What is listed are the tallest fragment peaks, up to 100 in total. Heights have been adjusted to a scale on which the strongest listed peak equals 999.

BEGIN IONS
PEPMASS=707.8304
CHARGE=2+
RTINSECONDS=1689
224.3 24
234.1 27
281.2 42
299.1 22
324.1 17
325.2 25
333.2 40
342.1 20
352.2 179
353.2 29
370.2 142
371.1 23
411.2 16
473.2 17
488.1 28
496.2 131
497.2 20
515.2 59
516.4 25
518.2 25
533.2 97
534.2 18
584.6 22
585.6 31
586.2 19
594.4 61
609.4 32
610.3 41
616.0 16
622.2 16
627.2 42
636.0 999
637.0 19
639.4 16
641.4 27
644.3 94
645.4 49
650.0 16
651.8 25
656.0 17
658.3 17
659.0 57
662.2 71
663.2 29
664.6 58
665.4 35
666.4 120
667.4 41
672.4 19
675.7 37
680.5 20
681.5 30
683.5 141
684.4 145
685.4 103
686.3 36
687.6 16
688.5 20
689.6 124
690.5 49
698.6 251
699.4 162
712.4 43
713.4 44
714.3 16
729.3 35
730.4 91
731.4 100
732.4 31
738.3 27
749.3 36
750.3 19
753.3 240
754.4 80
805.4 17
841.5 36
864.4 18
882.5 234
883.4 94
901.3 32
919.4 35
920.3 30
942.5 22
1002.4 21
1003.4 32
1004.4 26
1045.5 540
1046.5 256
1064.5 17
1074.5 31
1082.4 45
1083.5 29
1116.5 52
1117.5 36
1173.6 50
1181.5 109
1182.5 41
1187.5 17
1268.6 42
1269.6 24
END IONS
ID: SGPGAYESGIM(+31.99)VSK, probable, 90%
Modified residues: dioxidation on M11
Chemical formula: C59H95N15O23S
Share of listed intensity explained: 67%
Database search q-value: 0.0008
Protein's organism: Homo sapiens
Measured neutral mass: 1413.646 Da
Residues whose order the peaks leave open: S1-G2
Ions assigned:
y2 234.1
y3 333.2
y4 496.2
y5 609.4
y6 666.4
y7 753.3
y8 882.5
y9 1045.5
y10 1116.5
y11 1173.6
y12(2+) 636.0
b4 299.1
b5 370.2
b6 533.2
b8 749.3
b10 919.4
b11 1082.4
b12 1181.5
b13 1268.6
b4-H2O 281.2
b5-H2O 352.2
b6-H2O 515.2
b7-H2O 644.3
b8-H2O 731.4
b10-H2O 901.3
a5 342.1
parent-H2O(2+) 698.6
b5 13C 371.1
y4 13C 497.2
b6-H2O 13C 516.4
b6 13C 534.2
b7-H2O 13C 645.4
y6 13C 667.4
b8-H2O 13C 732.4
b8 13C 750.3
y7 13C 754.4
y8 13C 883.4
y9 13C 1046.5
b11 13C 1083.5
y10 13C 1117.5
b12 13C 1182.5
b13 13C 1269.6

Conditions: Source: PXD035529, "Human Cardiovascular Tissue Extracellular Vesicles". Conditions of this sample: organism: Homo sapiens; material: carotid artery tissue extracellular vesicles. Protease for the digest: trypsin. Spectra from Orbitrap Fusion Lumos, fragmentation method CID. The fragment scans are low resolution (about ±0.5 m/z).